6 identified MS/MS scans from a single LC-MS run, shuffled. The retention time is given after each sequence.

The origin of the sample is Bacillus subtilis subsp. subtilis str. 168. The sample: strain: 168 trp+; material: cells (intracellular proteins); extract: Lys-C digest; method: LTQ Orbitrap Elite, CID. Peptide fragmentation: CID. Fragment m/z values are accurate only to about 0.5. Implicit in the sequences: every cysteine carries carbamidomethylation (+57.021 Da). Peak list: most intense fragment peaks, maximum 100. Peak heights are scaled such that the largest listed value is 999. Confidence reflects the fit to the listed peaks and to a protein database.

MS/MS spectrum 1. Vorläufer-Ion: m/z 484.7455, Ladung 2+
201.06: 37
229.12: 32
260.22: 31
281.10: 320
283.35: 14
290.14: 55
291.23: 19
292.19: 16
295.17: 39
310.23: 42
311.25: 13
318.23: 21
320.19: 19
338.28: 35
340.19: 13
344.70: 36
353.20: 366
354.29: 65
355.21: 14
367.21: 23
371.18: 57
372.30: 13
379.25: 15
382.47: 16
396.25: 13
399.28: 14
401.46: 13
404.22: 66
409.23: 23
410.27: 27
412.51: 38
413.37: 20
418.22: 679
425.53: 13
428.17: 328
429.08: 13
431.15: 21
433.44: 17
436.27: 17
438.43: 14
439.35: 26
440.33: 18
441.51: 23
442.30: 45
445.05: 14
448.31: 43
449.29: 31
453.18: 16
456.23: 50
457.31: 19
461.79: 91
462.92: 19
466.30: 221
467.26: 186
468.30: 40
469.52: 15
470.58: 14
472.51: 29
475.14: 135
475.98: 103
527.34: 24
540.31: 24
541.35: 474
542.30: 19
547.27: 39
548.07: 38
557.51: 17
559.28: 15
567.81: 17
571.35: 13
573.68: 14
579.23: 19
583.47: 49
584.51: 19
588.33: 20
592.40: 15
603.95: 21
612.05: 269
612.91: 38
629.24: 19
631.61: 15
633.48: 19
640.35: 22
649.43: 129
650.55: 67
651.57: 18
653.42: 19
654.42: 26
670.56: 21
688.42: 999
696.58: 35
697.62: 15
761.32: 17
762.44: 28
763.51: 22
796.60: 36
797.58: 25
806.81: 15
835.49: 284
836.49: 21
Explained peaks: 281.10 y2, 428.17 y3, 527.34 y4, 640.35 y5, 442.30 b4, 541.35 b5, 688.42 b6, 835.49 b7, 418.22 b7^2, 429.08 y3 M+1, 542.30 b5 M+1, 836.49 b7 M+1
Proposed peptide: RGDLVFFD [secure, 98%]
Recorded at 46.3 min

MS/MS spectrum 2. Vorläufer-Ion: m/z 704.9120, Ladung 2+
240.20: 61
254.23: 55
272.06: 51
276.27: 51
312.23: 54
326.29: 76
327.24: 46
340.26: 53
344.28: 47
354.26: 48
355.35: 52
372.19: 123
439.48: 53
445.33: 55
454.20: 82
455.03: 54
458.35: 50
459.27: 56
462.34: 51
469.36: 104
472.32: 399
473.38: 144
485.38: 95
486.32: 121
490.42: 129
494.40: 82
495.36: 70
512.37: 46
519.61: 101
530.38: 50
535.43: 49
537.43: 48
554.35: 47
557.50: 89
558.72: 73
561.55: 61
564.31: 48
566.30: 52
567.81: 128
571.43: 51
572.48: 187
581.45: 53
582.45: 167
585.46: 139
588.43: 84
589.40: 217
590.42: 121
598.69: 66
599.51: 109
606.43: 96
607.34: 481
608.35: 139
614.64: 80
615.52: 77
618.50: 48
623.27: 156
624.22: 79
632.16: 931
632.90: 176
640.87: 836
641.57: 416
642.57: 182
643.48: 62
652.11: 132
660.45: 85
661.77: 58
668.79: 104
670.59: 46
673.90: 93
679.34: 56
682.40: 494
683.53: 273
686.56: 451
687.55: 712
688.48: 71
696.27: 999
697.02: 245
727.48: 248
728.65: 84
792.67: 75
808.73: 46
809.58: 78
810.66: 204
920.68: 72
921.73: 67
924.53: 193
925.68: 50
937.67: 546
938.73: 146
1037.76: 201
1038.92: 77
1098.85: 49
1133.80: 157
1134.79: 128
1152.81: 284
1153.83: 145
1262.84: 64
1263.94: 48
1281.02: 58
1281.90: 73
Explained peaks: 276.27 y2, 472.32 y4, 585.46 y5, 682.40 y6, 810.66 y7, 924.53 y8, 1037.76 y9, 519.61 y9^2, 1152.81 y10, 640.87 y11^2, 372.19 b3, 485.38 b4, 599.51 b5, 727.48 b6, 937.67 b8, 469.36 b8^2, 1133.80 b10, 792.67 y7-H2O, 240.20 b2-NH3, 354.26 b3-H2O, 355.35 b3-NH3, 581.45 b5-H2O, 582.45 b5-NH3, 920.68 b8-NH3, 344.28 a3, 571.43 a5, 632.16 b11^2 or y11-H2O^2, 696.27 p-H2O^2, 473.38 y4 M+1, 683.53 y6 M+1, 728.65 b6 M+1, 925.68 y8 M+1, 938.73 b8 M+1, 1038.92 y9 M+1, 1153.83 y10 M+1
Proposed peptide: KQDLNKPLPVEK [secure, 99%]
Recorded at 14.1 min

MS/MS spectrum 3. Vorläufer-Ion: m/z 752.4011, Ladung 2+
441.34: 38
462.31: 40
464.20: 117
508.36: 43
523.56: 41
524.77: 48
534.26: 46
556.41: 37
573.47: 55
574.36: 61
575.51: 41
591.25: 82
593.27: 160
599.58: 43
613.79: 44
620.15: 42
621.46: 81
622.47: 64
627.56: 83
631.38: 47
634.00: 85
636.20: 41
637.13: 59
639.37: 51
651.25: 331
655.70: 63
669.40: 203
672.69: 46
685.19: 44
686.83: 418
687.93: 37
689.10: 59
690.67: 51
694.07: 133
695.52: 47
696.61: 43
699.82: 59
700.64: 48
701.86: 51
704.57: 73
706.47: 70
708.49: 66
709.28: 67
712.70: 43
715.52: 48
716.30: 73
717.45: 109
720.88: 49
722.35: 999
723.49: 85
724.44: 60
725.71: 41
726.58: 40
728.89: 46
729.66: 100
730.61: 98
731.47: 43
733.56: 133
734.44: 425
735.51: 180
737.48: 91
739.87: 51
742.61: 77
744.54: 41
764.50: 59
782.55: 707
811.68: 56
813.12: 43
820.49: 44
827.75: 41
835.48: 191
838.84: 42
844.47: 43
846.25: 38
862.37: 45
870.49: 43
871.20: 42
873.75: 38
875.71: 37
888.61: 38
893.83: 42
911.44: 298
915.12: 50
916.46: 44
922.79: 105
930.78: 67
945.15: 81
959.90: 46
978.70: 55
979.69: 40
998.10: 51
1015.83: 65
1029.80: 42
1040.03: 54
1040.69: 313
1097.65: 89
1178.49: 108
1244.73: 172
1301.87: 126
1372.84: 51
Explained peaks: 464.20 y5, 593.27 y6, 722.35 y7, 835.48 y8, 1178.49 y11, 441.34 b4, 556.41 b5, 669.40 b6, 782.55 b7, 911.44 b8, 1040.69 b9, 1097.65 b10, 1244.73 b11, 1301.87 b12, 651.25 b6-H2O, 764.50 b7-H2O, 723.49 y7 M+1
Proposed peptide: IVLDDLIEEGFGAL [secure, 99%]
Recorded at 76.6 min

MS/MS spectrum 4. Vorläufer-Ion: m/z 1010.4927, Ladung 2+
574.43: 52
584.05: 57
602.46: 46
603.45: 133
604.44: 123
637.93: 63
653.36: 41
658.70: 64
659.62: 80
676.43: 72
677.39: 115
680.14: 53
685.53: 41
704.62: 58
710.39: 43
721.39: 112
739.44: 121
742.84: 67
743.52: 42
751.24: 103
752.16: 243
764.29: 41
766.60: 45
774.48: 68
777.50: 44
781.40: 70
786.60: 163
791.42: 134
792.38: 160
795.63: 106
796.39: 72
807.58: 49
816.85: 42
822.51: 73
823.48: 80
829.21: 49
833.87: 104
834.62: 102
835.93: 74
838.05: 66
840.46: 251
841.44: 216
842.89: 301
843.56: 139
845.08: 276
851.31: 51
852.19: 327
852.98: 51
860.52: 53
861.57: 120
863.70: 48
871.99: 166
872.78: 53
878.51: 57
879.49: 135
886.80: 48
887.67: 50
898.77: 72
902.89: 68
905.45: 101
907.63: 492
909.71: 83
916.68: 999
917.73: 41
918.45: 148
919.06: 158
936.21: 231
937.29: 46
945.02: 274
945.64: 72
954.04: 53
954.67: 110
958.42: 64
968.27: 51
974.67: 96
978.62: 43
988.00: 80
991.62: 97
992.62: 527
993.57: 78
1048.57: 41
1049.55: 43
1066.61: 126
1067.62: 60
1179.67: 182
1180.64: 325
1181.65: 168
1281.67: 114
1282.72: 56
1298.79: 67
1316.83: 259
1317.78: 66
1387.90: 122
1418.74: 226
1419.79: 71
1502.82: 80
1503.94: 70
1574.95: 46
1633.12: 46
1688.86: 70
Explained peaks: 841.44 y8, 954.67 y9, 1180.64 y11, 1281.67 y12, 1418.74 y13, 1574.95 y15, 1688.86 y17, 845.08 y17^2, 918.45 y18^2, 602.46 b7, 739.44 b8, 840.46 b9, 1066.61 b11, 1179.67 b12, 1316.83 b13, 1502.82 b15, 795.63 b16^2, 852.19 b17^2, 916.68 b18^2, 945.02 b19^2, 823.48 y8-H2O, 721.39 b8-H2O, 822.51 b9-H2O, 1048.57 b11-H2O, 907.63 b18-H2O^2, 574.43 a7, 1067.62 b11 M+1, 1181.65 y11 M+1, 1282.72 y12 M+1, 1317.78 b13 M+1, 1419.79 y13 M+1, 1503.94 b15 M+1
Proposed peptide: SPFGGGVHTPELHADSLEGL [secure, 99%]
Recorded at 41.6 min

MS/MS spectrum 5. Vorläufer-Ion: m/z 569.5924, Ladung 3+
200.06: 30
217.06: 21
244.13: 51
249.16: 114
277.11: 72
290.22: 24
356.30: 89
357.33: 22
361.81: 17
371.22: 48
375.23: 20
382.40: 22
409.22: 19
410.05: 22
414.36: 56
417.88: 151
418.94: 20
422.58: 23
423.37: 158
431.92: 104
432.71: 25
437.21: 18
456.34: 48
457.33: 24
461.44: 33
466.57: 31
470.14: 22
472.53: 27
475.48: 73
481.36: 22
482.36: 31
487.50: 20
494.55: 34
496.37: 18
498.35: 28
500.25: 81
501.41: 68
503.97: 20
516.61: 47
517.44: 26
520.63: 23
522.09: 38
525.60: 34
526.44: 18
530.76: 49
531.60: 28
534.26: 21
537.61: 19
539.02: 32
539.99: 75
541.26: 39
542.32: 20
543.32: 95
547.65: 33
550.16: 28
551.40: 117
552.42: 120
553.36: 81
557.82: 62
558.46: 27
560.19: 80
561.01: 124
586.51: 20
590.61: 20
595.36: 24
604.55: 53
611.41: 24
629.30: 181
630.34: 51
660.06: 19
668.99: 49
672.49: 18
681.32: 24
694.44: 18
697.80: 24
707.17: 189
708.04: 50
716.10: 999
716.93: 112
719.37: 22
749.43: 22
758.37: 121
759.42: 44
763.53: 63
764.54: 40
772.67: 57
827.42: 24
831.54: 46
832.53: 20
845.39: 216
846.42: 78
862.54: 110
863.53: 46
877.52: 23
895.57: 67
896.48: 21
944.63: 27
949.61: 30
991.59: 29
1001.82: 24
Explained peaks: 371.22 y3, 500.25 y4, 629.30 y5, 758.37 y6, 845.39 y7, 423.37 y7^2, 716.10 y12^2, 277.11 b2, 862.54 b7, 431.92 b7^2, 949.61 b8, 249.16 a2, 630.34 y5 M+1, 759.42 y6 M+1, 846.42 y7 M+1, 863.53 b7 M+1
Proposed peptide: YISRDQVSEEETNH [secure, 99%]
Recorded at 16.4 min

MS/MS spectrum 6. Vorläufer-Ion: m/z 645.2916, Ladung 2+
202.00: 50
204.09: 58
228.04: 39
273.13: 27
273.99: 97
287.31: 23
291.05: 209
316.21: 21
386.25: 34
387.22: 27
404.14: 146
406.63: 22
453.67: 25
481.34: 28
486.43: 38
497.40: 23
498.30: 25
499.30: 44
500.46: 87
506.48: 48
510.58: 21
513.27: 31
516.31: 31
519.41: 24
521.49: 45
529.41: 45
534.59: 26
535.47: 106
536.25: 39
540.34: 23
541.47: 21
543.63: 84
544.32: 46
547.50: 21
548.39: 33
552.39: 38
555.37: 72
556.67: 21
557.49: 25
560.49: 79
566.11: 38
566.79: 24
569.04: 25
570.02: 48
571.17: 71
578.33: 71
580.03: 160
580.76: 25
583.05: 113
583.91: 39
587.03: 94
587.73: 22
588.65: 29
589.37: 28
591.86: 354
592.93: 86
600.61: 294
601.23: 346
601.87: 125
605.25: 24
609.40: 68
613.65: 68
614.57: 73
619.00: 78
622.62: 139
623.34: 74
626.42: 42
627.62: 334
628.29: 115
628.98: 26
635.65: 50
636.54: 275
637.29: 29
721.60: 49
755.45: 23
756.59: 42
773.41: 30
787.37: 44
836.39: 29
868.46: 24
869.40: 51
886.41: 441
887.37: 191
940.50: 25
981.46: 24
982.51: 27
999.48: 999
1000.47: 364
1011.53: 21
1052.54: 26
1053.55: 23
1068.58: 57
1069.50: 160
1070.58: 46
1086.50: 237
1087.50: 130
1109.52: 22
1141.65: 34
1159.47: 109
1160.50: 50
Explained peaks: 204.09 y2, 291.05 y3, 404.14 y4, 755.45 y7, 940.50 y9, 1011.53 y10, 787.37 b7, 886.41 b8, 999.48 b9, 500.46 b9^2, 1086.50 b10, 273.13 y3-H2O, 273.99 y3-NH3, 386.25 y4-H2O, 1109.52 y11-NH3, 868.46 b8-H2O, 981.46 b9-H2O, 982.51 b9-NH3, 1068.58 b10-H2O, 1069.50 b10-NH3, 601.23 b11^2 or y6-NH3, 636.54 p-H2O^2, 887.37 b8 M+1, 1000.47 b9 M+1, 1070.58 b10-NH3 M+1, 1087.50 b10 M+1
Proposed peptide: YDAANHDVISNA [secure, 99%]
Recorded at 23.2 min